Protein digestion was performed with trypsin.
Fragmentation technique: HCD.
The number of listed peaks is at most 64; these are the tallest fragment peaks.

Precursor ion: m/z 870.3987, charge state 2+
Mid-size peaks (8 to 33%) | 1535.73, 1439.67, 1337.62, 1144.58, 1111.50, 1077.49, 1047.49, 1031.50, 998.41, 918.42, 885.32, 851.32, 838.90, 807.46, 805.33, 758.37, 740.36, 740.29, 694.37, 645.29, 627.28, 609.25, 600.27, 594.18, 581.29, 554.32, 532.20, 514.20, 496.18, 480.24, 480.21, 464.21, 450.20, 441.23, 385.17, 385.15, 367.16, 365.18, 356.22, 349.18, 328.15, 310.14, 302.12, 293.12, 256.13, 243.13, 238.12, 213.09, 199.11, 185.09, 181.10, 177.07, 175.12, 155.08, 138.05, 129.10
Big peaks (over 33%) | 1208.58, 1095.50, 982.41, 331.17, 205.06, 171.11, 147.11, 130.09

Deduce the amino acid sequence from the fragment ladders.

The neutral mass is 1738.783 Da for the 2+ precursor at m/z 870.3987.

y ions: C-terminus first, starting mass water plus a proton (19.018):
y1 147.11: +128.09 = K
y? 365.18: +218.07 = a gap that fits A + M(+15.99), or M + S (order open)
y? 480.21: +115.03 = D
y? 609.25: +129.04 = E
y? 740.29: +131.04 = M
y? 982.41: +242.12 = a gap that fits E + L/I, or K + N, or N + Q (order open)
y? 1095.50: +113.09 = L/I
y? 1208.58: +113.08 = L/I
y? 1337.62: +129.04 = E
y? 1535.73: +198.11 = a gap that fits P + T (order open)
Remaining mass between the last y ion and MH+: 204.06 = a gap that fits G + M(+15.99) (order open)

b series from the N-terminal end, starting value H+ (1.007):
b2 205.06: +204.05 = a gap that fits G + M(+15.99) (order open)
b3 302.12: +97.06 = P
b5 532.20: +230.08 = a gap that fits E + T (order open)
b6 645.29: +113.09 = L/I
b7 758.37: +113.08 = L/I

From b 302.12, y 1337.62 and the neutral mass: 101.06 = T

Combined: <gap 204.05>PTELL<gap 242.12>MED<gap 218.07>K. These steps give only the mass of each gap. Leu and Ile weigh the same, so both are written L.

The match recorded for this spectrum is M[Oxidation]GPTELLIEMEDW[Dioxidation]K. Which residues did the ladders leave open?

Gap 204.05 -> M[Oxidation]G (204.057)
Gap 242.12 -> IE (242.127)
Gap 218.07 -> W[Dioxidation] (218.069)
Peptide mass: 1738.779 Da (calculated).

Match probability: 90%
Assignments: 129.10 = y(1)-H2O+ | 130.09 = y(1)-NH3+ | 147.11 = y(1)+ | 155.08 = internal GP | 171.11 = internal PT-CO | 177.07 = a(2)+ | 181.10 = internal PT-H2O | 199.11 = internal PT | 205.06 = b(2)+ | 238.12 = b(3)-CH4SO+ | 243.13 = internal EL | 256.13 = internal GPT | 302.12 = b(3)+ | 310.14 = internal PTE-H2O | 328.15 = internal PTE | 356.22 = internal ELL | 365.18 = y(2)+ | 385.15 = b(4)-H2O+ | 385.17 = internal GPTE | 441.23 = internal PTEL | 480.21 = y(3)+ | 514.20 = b(5)-H2O+ | 532.20 = b(5)+ | 554.32 = internal PTELL | 581.29 = b(6)-CH4SO+ | 594.18 = internal MEDW[Dioxidation] | 609.25 = y(4)+ | 627.28 = b(6)-H2O+ | 645.29 = b(6)+ | 694.37 = b(7)-CH4SO+ | 740.29 = y(5)+ | 740.36 = b(7)-H2O+ | 758.37 = b(7)+ | 807.46 = b(8)-CH4SO+ | 851.32 = y(6)-H2O+ | 982.41 = y(7)+ | 1077.49 = y(8)-H2O+ | 1095.50 = y(8)+ | 1208.58 = y(9)+ | 1337.62 = y(10)+ | 1535.73 = y(12)+